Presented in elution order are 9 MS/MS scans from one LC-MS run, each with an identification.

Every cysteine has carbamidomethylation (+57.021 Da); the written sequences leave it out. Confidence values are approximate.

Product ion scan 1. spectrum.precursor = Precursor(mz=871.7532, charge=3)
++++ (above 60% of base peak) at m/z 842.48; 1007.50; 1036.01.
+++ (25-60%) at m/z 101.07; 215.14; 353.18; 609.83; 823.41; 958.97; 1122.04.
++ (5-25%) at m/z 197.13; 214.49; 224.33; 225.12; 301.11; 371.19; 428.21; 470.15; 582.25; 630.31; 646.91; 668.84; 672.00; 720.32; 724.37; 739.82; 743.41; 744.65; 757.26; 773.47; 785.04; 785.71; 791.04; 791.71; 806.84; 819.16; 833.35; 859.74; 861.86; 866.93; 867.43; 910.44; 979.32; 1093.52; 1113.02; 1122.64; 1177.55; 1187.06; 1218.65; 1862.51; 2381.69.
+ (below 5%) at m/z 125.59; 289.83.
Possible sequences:
1. ELQGDGPPSSPTNDPTVKYETQPR	good, 90%
Modifications: none
Calculated monoisotopic mass: 2612.2354 Da
Cleavages seen: 12 of 23
Source protein: Chromodomain-helicase-DNA-binding protein 3 (CHD3, Q12873)
Fragment ions: 1036.01 = y19++; 1007.50 = y18++; 1122.04 = y21++; 609.83 = y10++; 101.07 = imm. Q; 353.18 = b3-H2O; 823.41 = y14++; 958.97 = y17++; 215.14 = a2; 1093.52 = y20++; 225.12 = b2-H2O; 1218.65 = y10; 1113.02 = y21-H2O++; 371.19 = b3; 301.11 = internal QGD; 866.93 = y15++; 791.04 = y22+++; 910.44 = y16++; 582.25 = b6-H2O; 1177.55 = y22-NH3++; 630.31 = y5; 428.21 = b4; 724.37 = y12++

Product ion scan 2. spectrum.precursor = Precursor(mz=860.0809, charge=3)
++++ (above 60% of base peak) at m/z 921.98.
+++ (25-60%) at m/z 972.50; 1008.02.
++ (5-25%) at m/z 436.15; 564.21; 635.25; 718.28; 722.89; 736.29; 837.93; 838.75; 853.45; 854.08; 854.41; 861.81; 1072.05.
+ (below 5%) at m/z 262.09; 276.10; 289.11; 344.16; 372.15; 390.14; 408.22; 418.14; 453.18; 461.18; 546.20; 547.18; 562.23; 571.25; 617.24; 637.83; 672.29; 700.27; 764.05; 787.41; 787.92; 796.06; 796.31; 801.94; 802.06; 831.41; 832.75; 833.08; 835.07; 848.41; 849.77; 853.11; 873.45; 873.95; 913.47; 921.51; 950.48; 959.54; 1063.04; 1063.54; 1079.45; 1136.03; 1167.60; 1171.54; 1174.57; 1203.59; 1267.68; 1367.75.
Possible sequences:
1. SSGGM(ox)QATPATEGLARPQAPSSSAFR	good, 90%
Modifications: oxidation on M5
Calculated monoisotopic mass: 2577.2242 Da
Cleavages seen: 11 of 25
Source protein: Zinc finger protein 219 (ZNF219, Q9P2Y4)
Fragment ions: 921.98 = y18++; 972.50 = y19++; 1008.02 = y20++; 854.41 = precursor-NH3+++; 1072.05 = y21++; 736.29 = b8; 854.08 = precursor-H2O+++; 635.25 = b7; 838.75 = precursor-CH4SO+++; 436.15 = b5; 722.89 = y14++; 718.28 = b8-H2O; 837.93 = y16++; 564.21 = b6; 1063.54 = y21-NH3++; 418.14 = b5-H2O; 787.92 = y15++ isotope; 372.15 = b5-CH4SO; 617.24 = b7-H2O; 787.41 = y15++; 571.25 = b7-CH4SO; 873.95 = y17++ isotope; 262.09 = internal GGM(ox); 637.83 = y12++; 672.29 = b8-CH4SO; 547.18 = b6-NH3; 289.11 = b4; 546.20 = b6-H2O; 802.06 = y24+++; 873.45 = y17++; 913.47 = y18-NH3++; 390.14 = internal GGM(ox)Q; 1063.04 = y21-H2O++; 276.10 = internal M(ox)Q

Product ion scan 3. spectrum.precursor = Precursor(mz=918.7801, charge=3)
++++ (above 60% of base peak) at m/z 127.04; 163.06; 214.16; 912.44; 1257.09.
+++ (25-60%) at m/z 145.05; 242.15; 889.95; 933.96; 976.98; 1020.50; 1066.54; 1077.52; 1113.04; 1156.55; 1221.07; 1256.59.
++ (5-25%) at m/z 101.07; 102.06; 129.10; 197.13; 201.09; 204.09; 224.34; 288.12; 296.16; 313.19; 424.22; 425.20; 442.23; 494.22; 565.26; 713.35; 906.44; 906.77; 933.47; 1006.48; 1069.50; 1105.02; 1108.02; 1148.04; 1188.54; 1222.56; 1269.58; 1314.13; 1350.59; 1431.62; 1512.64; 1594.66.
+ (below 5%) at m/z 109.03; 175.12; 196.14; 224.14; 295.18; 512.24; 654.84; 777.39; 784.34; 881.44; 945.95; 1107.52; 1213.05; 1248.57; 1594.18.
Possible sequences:
1. QIAESANSSSPQSSAGGKPAMSYASALR selected as M+1	good, 90%
Modifications: none
Calculated monoisotopic mass: 2752.3086 Da
Cleavages seen: 13 of 27
Source protein: Probable helicase with zinc finger domain (HELZ, P42694)
Fragment ions: 1257.09 = y26++ isotope; 912.44 = precursor-H2O+++; 214.16 = a2; 1256.59 = y26++; 1156.55 = y24++; 1077.52 = y22++; 242.15 = b2; 1066.54 = y10; 889.95 = y18++; 1113.04 = y23++; 1221.07 = y25++; 976.98 = y20++; 1020.50 = y21++; 933.96 = y19++ isotope; 313.19 = b3; 201.09 = internal AE; 296.16 = b3-NH3; 1269.58 = b13-H2O; 933.47 = y19++; 442.23 = b4; 425.20 = b4-NH3; 1148.04 = y24-NH3++; 102.06 = imm. E; 101.07 = a1; 288.12 = internal AES; 424.22 = b4-H2O; 224.14 = b2-H2O; 881.44 = y18-NH3++; 654.84 = y13++; 175.12 = y1; 512.24 = b5-NH3; 784.34 = b8-NH3; 295.18 = b3-H2O; 777.39 = y16++

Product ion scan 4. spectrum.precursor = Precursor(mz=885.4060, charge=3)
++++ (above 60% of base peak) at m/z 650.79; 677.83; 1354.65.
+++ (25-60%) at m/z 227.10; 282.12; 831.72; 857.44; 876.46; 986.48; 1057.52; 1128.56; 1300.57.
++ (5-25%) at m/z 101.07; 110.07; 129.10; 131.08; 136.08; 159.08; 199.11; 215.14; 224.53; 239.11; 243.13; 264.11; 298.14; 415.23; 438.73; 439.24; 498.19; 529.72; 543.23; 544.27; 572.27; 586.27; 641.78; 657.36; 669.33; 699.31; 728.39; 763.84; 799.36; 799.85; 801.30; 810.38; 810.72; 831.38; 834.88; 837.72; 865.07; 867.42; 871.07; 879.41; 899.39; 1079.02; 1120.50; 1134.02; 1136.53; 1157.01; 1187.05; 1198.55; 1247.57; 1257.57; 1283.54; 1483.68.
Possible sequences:
1. (carb)-THTDSSEKELEPEAAEEALENGPK	firm, 99%
Modifications: carbamylation on the N-terminus
Calculated monoisotopic mass: 2653.1991 Da
Cleavages seen: 16 of 23
Source protein: Golgi resident protein GCP60 (ACBD3, Q9H3P7)
Fragment ions: 677.83 = y13++; 1354.65 = y13; 650.79 = b11++; 1300.57 = b11; 227.10 = internal EP; 1057.52 = y10; 857.44 = y8; 986.48 = y9; 1128.56 = y11; 282.12 = b2; 879.41 = precursor-H2O+++; 728.39 = y7; 763.84 = b13++; 834.88 = b15++; 1187.05 = y22++; 199.11 = internal EP-CO; 110.07 = imm. H; 799.85 = b14++ isotope; 899.39 = b16++; 801.30 = b7; 544.27 = y5; 1136.53 = y21++; 243.13 = internal EL; 799.36 = b14++; 298.14 = internal PEA; 586.27 = b10++; 1283.54 = b11-NH3; 215.14 = internal EL-CO; 1483.68 = y14; 657.36 = y6; 239.11 = internal HT; 498.19 = b4; 1079.02 = y20++; 529.72 = b9++; 415.23 = y4; 129.10 = y1-H2O; 641.78 = b11-H2O++; 1120.50 = b20++; 699.31 = b12++; 264.11 = b2-H2O

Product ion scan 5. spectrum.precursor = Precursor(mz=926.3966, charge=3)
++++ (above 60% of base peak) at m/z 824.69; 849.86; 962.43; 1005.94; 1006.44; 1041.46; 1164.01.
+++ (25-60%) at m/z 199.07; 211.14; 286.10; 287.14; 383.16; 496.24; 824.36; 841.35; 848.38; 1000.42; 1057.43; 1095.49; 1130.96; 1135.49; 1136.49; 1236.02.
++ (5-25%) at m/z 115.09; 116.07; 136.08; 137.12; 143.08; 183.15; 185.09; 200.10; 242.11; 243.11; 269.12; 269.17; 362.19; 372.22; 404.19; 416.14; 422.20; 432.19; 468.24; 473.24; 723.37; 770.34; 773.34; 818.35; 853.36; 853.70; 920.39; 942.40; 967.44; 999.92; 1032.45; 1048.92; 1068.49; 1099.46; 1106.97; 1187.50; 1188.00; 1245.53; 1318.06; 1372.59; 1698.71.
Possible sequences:
1. AAGSYGGMASPMGVYSGHPEQYSAGMGR selected as M+1	good, 90%
Modifications: none
Calculated monoisotopic mass: 2775.1840 Da
Cleavages seen: 12 of 27
Source protein: Forkhead box protein C2 (FOXC2, Q99958)
Fragment ions: 1006.44 = y19++ isotope; 962.43 = y18++; 1164.01 = y23++; 1005.94 = y19++; 1041.46 = y20++; 1095.49 = y10; 1135.49 = y22++; 841.35 = b18++; 287.14 = b4; 848.38 = y16++; 115.09 = a2; 1245.53 = y24++; 770.34 = y14++; 1106.97 = y21++; 269.12 = b4-H2O; 200.10 = b3; 136.08 = imm. Y; 143.08 = b2; 853.36 = b10; 432.19 = b5-H2O; 1032.45 = y20-H2O++; 920.39 = precursor-NH3+++

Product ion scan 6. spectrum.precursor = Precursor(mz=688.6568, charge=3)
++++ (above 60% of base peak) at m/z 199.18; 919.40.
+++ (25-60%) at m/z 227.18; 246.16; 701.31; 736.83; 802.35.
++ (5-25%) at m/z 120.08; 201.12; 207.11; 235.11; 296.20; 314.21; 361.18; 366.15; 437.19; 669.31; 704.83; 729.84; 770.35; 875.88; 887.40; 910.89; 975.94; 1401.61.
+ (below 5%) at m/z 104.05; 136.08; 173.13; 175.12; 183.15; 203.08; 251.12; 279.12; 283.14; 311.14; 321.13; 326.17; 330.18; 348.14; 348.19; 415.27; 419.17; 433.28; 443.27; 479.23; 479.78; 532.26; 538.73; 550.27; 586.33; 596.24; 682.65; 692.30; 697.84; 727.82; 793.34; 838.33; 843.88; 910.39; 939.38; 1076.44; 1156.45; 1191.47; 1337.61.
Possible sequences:
1. LLSFMAPIDHTTM(ox)NDDAR	firm, 99%
Modifications: oxidation on M13
Calculated monoisotopic mass: 2062.9452 Da
Cleavages seen: 13 of 17
Source protein: Protein AATF (AATF, Q9NY61)
Fragment ions: 199.18 = a2; 919.40 = y16++; 701.31 = y12++; 227.18 = b2; 246.16 = y2; 736.83 = y13++; 802.35 = y14++; 235.11 = internal SF; 887.40 = y16-CH4SO++; 875.88 = y15++; 366.15 = internal SFM; 207.11 = internal SF-CO; 314.21 = b3; 120.08 = imm. F; 669.31 = y12-CH4SO++; 296.20 = b3-H2O; 1401.61 = y12; 910.89 = y16-NH3++; 704.83 = y13-CH4SO++; 437.19 = internal SFMA; 770.35 = y14-CH4SO++; 201.12 = internal LS; 975.94 = y17++; 361.18 = y3; 173.13 = internal LS-CO; 692.30 = y12-H2O++; 939.38 = y8; 596.24 = y10++; 910.39 = y16-H2O++; 104.05 = imm. M; 1191.47 = y10; 1076.44 = y9; 326.17 = internal PID; 838.33 = y7; 348.19 = internal LSF; 727.82 = y13-H2O++; 443.27 = b4-H2O; 175.12 = y1; 538.73 = y9++; 330.18 = internal LSF-H2O; 843.88 = b15-NH3++; 279.12 = internal FM; 1337.61 = y12-CH4SO; 479.23 = internal LSFM; 251.12 = internal FM-CO; 203.08 = internal MA; 348.14 = internal SFM-H2O; 682.65 = precursor-H2O+++; 793.34 = y14-H2O++

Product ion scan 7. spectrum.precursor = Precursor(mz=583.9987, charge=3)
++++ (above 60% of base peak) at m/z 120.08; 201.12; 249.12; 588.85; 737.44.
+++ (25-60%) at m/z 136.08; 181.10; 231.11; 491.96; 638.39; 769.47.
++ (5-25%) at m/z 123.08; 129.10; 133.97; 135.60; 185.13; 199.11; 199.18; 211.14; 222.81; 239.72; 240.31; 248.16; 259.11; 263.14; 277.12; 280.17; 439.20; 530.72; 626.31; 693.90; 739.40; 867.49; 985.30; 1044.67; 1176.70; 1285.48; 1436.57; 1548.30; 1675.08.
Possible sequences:
1. EFPTVPLVKLGSSFTK	good, 90%
Modifications: none
Calculated monoisotopic mass: 1748.9713 Da
Cleavages seen: 7 of 15
Source protein: UTP--glucose-1-phosphate uridylyltransferase (UGP2, Q16851)
Fragment ions: 588.85 = y11++; 249.12 = a2; 201.12 = internal TV; 120.08 = imm. F; 737.44 = y14++; 491.96 = y14+++; 638.39 = y12++; 181.10 = internal PT-H2O; 211.14 = internal PL; 129.10 = y1-H2O; 626.31 = y6; 248.16 = y2; 1176.70 = y11; 199.11 = internal PT; 867.49 = y8; 739.40 = y7; 259.11 = b2-H2O; 277.12 = b2

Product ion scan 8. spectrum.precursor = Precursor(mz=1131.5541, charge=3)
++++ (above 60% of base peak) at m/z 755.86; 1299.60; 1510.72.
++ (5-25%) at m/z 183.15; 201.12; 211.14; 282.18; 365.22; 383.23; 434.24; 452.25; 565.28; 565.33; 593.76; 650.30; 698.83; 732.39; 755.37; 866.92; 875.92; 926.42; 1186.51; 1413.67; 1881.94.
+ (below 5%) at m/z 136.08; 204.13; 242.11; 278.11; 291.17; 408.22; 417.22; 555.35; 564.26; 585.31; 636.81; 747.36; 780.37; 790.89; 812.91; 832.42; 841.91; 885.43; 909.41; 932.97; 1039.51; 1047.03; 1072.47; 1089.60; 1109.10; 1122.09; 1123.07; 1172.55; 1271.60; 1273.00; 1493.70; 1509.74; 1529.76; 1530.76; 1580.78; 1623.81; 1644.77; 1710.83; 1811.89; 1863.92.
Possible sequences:
1. HDQIASQEYNIPIATSLPPNYLSFQDSASGK selected as M+1	good, 90%
Modifications: none
Calculated monoisotopic mass: 3390.6368 Da
Cleavages seen: 18 of 30
Source protein: Dedicator of cytokinesis protein 10 (DOCK10, Q96BY6)
Fragment ions: 755.86 = y14++; 1510.72 = y14; 1299.60 = b11; 282.18 = internal PIA; 650.30 = b11++; 1186.51 = b10; 383.23 = internal PIAT; 1881.94 = b17; 183.15 = internal IP-CO; 211.14 = internal IP; 1413.67 = y13; 593.76 = b10++; 565.28 = b5; 755.37 = b13++; 875.92 = b16-H2O++; 698.83 = b12++; 926.42 = y9; 201.12 = internal SL; 790.89 = b14++; 1863.92 = b17-H2O; 909.41 = b8; 1623.81 = y15; 204.13 = y2; 1493.70 = y14-NH3; 1072.47 = b9; 291.17 = y3; 1509.74 = b13; 1047.03 = y20++; 136.08 = imm. Y; 780.37 = b7; 1710.83 = y16; 1580.78 = b14; 747.36 = y14-NH3++; 585.31 = internal PPNYL; 278.11 = internal YN; 1039.51 = y10; 832.42 = b15-H2O++; 564.26 = y6; 1271.60 = a11; 1811.89 = y17

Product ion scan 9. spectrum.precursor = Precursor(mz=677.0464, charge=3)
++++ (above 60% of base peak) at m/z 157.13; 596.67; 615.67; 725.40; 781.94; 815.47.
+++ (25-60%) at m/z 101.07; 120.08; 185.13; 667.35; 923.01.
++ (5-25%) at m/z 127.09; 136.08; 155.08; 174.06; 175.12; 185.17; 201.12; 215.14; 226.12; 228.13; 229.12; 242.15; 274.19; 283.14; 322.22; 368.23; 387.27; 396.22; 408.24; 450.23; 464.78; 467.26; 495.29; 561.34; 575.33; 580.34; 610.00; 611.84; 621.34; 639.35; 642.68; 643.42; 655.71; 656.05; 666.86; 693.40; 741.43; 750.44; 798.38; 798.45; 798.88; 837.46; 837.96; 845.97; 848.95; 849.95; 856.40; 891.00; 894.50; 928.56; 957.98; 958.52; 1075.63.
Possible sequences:
1. LAGPQLVQM(ox)FIGDGAKLVR	firm, 99%
Modifications: oxidation on M9
Calculated monoisotopic mass: 2028.1190 Da
Cleavages seen: 14 of 18
Source protein: 26S proteasome regulatory subunit 6A (PSMC3, P17980)
Fragment ions: 596.67 = y16+++; 781.94 = y14++; 725.40 = y13++; 815.47 = y8; 615.67 = y17+++; 157.13 = a2; 185.13 = b2; 120.08 = imm. F; 923.01 = y17++; 101.07 = imm. Q; 667.35 = y12-NH3++; 894.50 = y16++; 242.15 = b3; 283.14 = internal GPQ; 928.56 = y9; 408.24 = y8++; 155.08 = internal GP; 127.09 = internal GP-CO; 693.40 = y13-CH4SO++; 845.97 = y15++; 396.22 = internal GPQL; 643.42 = y6; 611.84 = y11++; 226.12 = internal PQ; 467.26 = b5; 175.12 = y1; 798.45 = y8-NH3; 580.34 = b6; 639.35 = y18+++; 322.22 = y6++; 666.86 = y12-H2O++; 1075.63 = y10; 274.19 = y2; 656.05 = precursor-CH4SO+++ isotope; 741.43 = y7-NH3; 464.78 = y9++; 387.27 = y3; 891.00 = y17-CH4SO++; 837.96 = y15-NH3++ isotope; 450.23 = b5-NH3; 228.13 = internal VQ; 837.46 = y15-NH3++; 655.71 = precursor-CH4SO+++

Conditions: Material from Homo sapiens was analysed. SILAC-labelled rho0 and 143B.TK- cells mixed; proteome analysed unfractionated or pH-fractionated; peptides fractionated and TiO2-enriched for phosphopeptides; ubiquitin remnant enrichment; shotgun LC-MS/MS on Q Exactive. Recorded for this sample: material: cells; strain: 143B.TK- and its rho0 derivative (mixed); method: SILAC labelling, Q Exactive; silac mix: rho0 cells versus parental 143B.TK- cells. The digesting enzyme was trypsin. The method of fragmentation was HCD.